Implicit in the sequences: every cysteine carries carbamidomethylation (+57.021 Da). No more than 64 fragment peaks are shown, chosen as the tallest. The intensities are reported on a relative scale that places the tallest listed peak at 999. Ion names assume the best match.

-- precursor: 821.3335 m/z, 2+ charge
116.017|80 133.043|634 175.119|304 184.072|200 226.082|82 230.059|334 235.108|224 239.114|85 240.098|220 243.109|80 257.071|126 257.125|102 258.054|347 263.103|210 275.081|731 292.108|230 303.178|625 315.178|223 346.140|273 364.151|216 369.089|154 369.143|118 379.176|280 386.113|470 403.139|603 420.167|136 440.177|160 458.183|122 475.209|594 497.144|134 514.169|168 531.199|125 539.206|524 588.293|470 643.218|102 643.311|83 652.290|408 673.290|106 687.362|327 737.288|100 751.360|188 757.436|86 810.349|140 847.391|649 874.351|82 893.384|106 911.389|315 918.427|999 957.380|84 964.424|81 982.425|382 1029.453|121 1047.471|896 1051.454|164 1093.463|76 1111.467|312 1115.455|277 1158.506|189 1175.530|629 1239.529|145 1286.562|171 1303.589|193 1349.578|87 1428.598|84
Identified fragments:
y1+: 175.119
y3+: 379.176
y4+: 539.206
y5+: 652.290
y6+: 751.360
y7+: 911.389
y8+: 982.425
y9+: 1111.467
y10+: 1239.529
b2+: 275.081
b3+: 403.139
b4+: 531.199
y3-CH4SO+: 315.178
y4-CH4SO+: 475.209
y5-CH4SO+: 588.293
y6-CH4SO+: 687.362
y7-CH4SO+: 847.391
y8-CH4SO+: 918.427
y9-CH4SO+: 1047.471
y9-H2O+: 1093.463
y10-CH4SO+: 1175.530
y11-CH4SO+: 1303.589
y11-H2O+: 1349.578
b2-H2O+: 257.071
b2-NH3+: 258.054
b3-NH3+: 386.113
b4-NH3+: 514.169
b5-NH3+: 643.218
a1+: 133.043
Assignment: CNQQEACVICGM[Oxidation]R (confidence 0.99)
Elemental formula: C61H104N22O23S4
Monoisotopic mass: 1640.6528 Da
Precursor error: -0.2 ppm
Backbone bonds with an ion: 10 of 12
Residues whose order the peaks leave open: C1-N2, G11-M12

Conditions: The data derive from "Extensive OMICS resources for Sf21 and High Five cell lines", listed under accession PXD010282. The study covers Spodoptera frugiperda and Trichoplusia ni. The peptides come from proteins digested with trypsin. Processing: isotope clusters collapsed and converted to charge 1; other peaks left as measured.